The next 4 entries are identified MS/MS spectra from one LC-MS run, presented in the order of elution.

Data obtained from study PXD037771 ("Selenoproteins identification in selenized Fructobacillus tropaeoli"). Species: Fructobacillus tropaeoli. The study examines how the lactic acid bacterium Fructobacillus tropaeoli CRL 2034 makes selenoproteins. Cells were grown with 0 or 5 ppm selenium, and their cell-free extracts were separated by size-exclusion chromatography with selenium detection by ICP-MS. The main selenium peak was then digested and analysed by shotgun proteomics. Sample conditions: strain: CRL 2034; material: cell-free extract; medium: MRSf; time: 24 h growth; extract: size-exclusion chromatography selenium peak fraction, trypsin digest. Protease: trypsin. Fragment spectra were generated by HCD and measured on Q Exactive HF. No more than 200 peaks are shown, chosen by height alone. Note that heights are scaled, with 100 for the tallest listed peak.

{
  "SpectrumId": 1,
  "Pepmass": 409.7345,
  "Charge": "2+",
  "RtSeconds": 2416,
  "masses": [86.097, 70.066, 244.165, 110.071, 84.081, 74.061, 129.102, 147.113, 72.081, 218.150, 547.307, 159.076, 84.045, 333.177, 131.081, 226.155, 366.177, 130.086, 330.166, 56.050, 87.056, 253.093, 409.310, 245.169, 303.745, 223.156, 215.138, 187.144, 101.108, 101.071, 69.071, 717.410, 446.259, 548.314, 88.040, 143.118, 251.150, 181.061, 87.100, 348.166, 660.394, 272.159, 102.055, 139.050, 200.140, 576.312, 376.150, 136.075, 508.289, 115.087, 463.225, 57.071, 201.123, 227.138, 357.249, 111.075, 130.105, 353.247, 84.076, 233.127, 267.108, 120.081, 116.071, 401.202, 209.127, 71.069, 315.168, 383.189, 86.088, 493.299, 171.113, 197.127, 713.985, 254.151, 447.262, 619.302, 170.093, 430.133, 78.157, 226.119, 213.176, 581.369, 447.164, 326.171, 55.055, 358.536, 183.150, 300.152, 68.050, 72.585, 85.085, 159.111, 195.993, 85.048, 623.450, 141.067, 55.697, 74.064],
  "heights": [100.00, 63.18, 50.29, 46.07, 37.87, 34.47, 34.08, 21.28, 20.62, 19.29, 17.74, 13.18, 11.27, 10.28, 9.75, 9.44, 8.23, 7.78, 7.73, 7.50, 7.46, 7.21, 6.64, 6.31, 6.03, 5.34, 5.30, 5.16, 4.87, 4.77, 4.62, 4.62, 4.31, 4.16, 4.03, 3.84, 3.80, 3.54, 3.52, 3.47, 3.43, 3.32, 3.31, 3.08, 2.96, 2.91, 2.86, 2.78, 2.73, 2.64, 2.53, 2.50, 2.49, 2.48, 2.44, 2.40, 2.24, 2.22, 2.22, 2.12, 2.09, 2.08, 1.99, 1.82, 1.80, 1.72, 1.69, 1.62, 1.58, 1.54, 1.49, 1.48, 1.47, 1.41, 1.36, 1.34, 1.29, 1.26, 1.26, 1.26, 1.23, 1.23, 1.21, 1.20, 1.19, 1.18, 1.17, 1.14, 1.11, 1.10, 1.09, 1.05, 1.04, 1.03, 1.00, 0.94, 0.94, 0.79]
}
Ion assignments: 86.097 immonium L/I | 244.165 a(3) | 84.081 immonium K-NH3 | 74.061 a(1) | 129.102 y(1)-H2O | 147.113 y(1) | 218.150 y(2) | 547.307 y(5) | 159.076 b(2) | 333.177 y(3) | 131.081 a(2) | 130.086 y(1)-NH3 | 330.166 int(TLD) | 245.169 a(3) 13C | 215.138 int(IT) | 187.144 int(IT-CO) | 101.108 immonium K | 717.410 y(7) | 446.259 y(4) | 548.314 y(5) 13C | 88.040 immonium D | 143.118 int(GI-CO) | 87.100 immonium L/I 13C | 660.394 y(6) | 272.159 b(3) | 200.140 y(2)-H2O | 201.123 y(2)-NH3 | 130.105 y(1)-H2O 13C | 401.202 int(TLDA) | 315.168 y(3)-H2O | 171.113 int(GI) | 197.127 int(IT-H2O) | 254.151 b(3)-H2O | 447.262 y(4) 13C | 85.085 immonium K-NH3 13C | 141.067 b(2)-H2O
Proposed peptides:
- TGITLDAK - 99%
Chemical formula: C35H63N9O13
Mass error: -0.1 ppm
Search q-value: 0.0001
Protein match: Diadenylate cyclase (dacA, A0A3F3H005)

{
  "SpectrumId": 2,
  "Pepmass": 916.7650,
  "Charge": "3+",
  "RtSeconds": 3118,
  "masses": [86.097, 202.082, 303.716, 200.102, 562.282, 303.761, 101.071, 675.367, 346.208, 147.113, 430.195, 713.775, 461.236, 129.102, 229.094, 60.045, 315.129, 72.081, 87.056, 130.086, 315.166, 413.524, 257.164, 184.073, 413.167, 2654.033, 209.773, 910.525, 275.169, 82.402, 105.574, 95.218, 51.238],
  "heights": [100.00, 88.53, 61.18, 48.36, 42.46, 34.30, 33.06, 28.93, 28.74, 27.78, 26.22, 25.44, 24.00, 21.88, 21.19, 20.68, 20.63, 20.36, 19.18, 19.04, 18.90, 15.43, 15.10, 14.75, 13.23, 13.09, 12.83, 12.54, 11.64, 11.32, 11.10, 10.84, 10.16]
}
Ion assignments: 86.097 immonium L/I | 202.082 b(2) | 200.102 int(AQ) | 562.282 y(5) | 101.071 immonium Q | 675.367 y(6) | 346.208 y(3) | 147.113 y(1) | 430.195 b(4) | 461.236 y(4) | 129.102 y(1)-H2O | 229.094 int(NN) | 60.045 a(1) | 315.129 int(DAQ) | 72.081 immonium V | 87.056 immonium N | 130.086 y(1)-NH3 | 315.166 b(3) | 184.073 b(2)-H2O | 413.167 b(4)-NH3 | 275.169 y(2)
Proposed peptides:
- SNLDAQVAQANNDINNNNYLTDAQK - 90%
Chemical formula: C112H178N36O45
Mass error: -0.5 ppm
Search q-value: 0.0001
Protein match: Extracellular matrix binding protein (FTRO_0010700, A0A3F3H027)

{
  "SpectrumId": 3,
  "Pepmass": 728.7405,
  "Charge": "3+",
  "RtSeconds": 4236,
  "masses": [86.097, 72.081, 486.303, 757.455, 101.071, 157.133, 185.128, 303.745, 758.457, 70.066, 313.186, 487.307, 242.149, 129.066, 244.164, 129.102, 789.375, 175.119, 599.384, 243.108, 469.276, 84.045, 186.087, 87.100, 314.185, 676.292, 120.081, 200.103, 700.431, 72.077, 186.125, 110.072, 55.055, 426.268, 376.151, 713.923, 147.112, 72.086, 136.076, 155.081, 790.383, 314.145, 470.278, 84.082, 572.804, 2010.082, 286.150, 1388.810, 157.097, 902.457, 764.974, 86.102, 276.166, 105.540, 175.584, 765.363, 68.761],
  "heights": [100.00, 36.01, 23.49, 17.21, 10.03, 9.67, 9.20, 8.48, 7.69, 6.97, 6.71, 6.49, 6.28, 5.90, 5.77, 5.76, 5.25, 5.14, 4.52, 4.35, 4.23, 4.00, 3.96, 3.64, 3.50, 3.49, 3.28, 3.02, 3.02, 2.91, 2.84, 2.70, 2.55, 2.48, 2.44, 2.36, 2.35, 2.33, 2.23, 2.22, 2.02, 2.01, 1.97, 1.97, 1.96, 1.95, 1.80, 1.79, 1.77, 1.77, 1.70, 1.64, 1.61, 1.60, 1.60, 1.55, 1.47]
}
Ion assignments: 86.097 immonium L/I | 72.081 immonium V | 486.303 y(4) | 757.455 y(7) | 101.071 immonium Q | 157.133 int(LA-CO) | 185.128 int(LA) | 758.457 y(7) 13C | 70.066 immonium P | 313.186 int(AQL) | 487.307 y(4) 13C | 242.149 int(QL) | 129.066 int(AG) | 129.102 int(GV-CO) | 789.375 b(7) | 175.119 y(1) | 599.384 y(5) | 243.108 int(GAGG) | 469.276 y(4)-NH3 | 84.045 immonium Q-NH3 | 186.087 int(GAG) | 87.100 immonium L/I 13C | 676.292 b(6) | 200.103 int(AQ) | 700.431 y(6) | 186.125 y(3)-H2O++ | 426.268 int(AQLL) | 376.151 int(PYD) | 136.076 immonium Y | 790.383 b(7) 13C | 470.278 y(4)-NH3 13C | 2010.082 b(21) | 157.097 int(GV) | 902.457 b(8) | 276.166 y(2)
Proposed peptides:
- TPYDAQLLLAGAGGVGTLPLTR - 90%
Chemical formula: C98H162N26O30
Mass error: +2.1 ppm
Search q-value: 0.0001
Protein match: Type I restriction enzyme endonuclease subunit (R53137_KAKDMLNK_01138, A0ABM9MXR0)

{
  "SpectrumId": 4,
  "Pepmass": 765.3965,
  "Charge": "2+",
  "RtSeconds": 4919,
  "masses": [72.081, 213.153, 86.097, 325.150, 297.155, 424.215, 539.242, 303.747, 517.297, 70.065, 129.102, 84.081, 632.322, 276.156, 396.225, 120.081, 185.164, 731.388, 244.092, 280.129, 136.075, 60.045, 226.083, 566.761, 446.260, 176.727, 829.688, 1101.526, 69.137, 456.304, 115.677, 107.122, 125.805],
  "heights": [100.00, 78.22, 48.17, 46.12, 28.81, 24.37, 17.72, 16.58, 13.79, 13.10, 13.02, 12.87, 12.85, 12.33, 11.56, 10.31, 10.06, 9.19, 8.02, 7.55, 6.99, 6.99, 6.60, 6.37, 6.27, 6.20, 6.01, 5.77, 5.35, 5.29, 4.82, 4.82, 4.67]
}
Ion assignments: 72.081 immonium V | 86.097 immonium L/I | 325.150 b(3) | 297.155 a(3) | 424.215 b(4) | 539.242 b(5) | 517.297 y(5) | 129.102 y(1)-H2O | 84.081 immonium K-NH3 | 632.322 y(6) | 276.156 y(2) | 396.225 a(4) | 120.081 immonium F | 731.388 y(7) | 244.092 int(DAG) | 226.083 b(2) | 446.260 y(4)
Proposed peptides:
- (-17.03)-QNVVDFLVDAGIEK - 99%
Chemical formula: C69H108N16O23
Mass error: +0.7 ppm
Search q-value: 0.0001
Protein match: Tyrosine--tRNA ligase (tyrS, A0A3F3HG44)